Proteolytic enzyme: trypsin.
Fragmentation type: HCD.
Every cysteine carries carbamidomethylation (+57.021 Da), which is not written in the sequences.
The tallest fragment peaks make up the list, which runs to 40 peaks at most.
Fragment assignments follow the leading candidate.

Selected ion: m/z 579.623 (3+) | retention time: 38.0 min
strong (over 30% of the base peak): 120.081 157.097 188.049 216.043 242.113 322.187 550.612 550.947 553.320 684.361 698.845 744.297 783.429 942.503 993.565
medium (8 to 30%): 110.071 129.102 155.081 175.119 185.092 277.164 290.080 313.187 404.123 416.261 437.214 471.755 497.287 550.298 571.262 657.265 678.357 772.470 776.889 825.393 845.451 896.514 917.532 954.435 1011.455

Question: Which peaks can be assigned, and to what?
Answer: 175.119 [y1]; 416.261 [y3]; 553.320 [y4]; 277.164 [y4++]; 684.361 [y5]; 783.429 [y6]; 896.514 [y7]; 993.565 [y8]; 497.287 [y8++]; 744.297 [b7]; 954.435 [b9]; 110.071 [imm. H]

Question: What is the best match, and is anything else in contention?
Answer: [Carbamyl]-SPGVMDNPLVMHQLR (very strong, 99%)

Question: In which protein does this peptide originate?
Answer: Myosin-7 (MYH7, P12883), residues 680 to 694.

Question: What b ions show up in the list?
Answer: b7 and b9.